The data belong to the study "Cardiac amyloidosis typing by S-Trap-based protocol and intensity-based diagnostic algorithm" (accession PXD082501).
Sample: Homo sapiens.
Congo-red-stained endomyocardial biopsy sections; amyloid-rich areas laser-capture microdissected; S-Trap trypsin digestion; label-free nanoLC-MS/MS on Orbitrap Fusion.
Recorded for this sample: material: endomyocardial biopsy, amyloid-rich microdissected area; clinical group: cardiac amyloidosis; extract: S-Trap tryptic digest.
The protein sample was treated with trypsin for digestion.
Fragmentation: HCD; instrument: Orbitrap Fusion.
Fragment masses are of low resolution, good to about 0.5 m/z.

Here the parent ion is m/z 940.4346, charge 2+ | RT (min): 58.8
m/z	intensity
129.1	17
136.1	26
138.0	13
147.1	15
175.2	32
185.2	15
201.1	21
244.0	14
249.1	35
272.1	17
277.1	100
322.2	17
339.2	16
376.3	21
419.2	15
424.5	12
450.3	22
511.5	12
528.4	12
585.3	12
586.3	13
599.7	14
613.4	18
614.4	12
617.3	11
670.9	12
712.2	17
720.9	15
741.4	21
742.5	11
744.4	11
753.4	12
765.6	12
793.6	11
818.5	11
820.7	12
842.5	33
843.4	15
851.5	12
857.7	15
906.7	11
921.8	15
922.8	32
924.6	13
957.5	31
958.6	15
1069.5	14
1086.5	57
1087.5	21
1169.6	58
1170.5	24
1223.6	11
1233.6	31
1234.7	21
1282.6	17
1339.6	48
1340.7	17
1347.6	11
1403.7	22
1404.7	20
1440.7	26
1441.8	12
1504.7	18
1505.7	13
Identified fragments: 175.2 -> y1 +R; 322.2 -> y2 +F; 450.3 -> y3 +Q; 613.4 -> y4 +Y; 741.4 -> y5 +Q; 842.5 -> y6 +T; 957.5 -> y7 +D; 1086.5 -> y8 +E; 1233.6 -> y9 +M[+15.9949]; 617.3 -> y9²⁺; 1403.7 -> y11 +GL; 1504.7 -> y12 +T; 277.1 -> b2 +FE; 376.3 -> b3 +V; 1069.5 -> y8-NH3; 249.1 -> a2; 136.1 -> imm(Y); 742.5 -> y5 13C; 843.4 -> y6 13C; 958.6 -> y7 13C; 1087.5 -> y8 13C; 1234.7 -> y9 13C; 1404.7 -> y11 13C; 1505.7 -> y12 13C
Peptide call: FEVTGLM[+15.9949]EDTQYQFR
Confidence in the match: 99%
Close rivals: nothing close
Modified residues: oxidation on M7
Error: +4.7 ppm
Organism: Homo sapiens
Neutral mass: 1878.855 Da
Order not shown by the fragments: F1-E2, G5-L6